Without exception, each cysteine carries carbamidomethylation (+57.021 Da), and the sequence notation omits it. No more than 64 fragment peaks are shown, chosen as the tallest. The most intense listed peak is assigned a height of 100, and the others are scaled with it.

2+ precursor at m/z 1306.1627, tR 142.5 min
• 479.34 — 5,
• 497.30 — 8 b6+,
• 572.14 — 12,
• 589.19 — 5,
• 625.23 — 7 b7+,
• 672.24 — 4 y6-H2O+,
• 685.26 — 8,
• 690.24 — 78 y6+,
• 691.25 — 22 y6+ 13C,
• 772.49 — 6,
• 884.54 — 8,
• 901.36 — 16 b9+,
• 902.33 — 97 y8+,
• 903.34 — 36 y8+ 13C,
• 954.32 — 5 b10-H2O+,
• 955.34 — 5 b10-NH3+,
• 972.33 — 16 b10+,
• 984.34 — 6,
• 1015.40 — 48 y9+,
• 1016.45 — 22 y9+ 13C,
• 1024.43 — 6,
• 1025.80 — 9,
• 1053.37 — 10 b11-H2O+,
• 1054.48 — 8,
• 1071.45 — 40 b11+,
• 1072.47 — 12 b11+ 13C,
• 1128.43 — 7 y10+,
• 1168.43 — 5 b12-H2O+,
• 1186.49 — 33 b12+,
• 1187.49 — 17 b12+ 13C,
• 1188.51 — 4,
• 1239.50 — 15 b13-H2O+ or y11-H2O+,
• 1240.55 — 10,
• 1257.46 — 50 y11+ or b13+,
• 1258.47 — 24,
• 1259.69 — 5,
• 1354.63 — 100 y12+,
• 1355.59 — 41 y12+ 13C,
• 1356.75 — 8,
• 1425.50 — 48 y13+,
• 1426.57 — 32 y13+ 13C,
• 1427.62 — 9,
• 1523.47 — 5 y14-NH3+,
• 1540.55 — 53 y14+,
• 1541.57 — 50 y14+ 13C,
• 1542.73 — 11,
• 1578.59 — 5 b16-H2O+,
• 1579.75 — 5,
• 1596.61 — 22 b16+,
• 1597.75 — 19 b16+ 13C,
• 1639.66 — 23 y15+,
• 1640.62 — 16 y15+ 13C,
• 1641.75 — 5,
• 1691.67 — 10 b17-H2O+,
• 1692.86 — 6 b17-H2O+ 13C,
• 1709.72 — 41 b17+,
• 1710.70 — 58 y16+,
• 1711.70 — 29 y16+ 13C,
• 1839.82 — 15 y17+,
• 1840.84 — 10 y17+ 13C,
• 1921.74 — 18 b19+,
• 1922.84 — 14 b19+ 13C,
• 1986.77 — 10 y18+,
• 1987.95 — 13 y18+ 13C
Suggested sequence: SPAGAIQFEAVDAPEIIPDPFDPSK
Match confidence: secure
Alternative assignments: -
Chemical formula: C119H179N27O39
Calculated mass: 2610.2853 Da
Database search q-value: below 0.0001
Protein match: Catalase-peroxidase 1 (katG1, Q7A978)
Location: 343-367
Protein's organism: Escherichia coli
Measured neutral mass: 2610.311 Da
Order not shown by the fragments: S1-I6, P14-E15, P18-D19, P20-K25

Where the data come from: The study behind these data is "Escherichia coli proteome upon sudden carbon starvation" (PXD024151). The biological source of the sample is Escherichia coli. The peptides result from digestion with trypsin. Fragment spectra were generated by CID and measured on LTQ Orbitrap Elite. Fragments were measured at unit resolution, so match them within 0.5 m/z.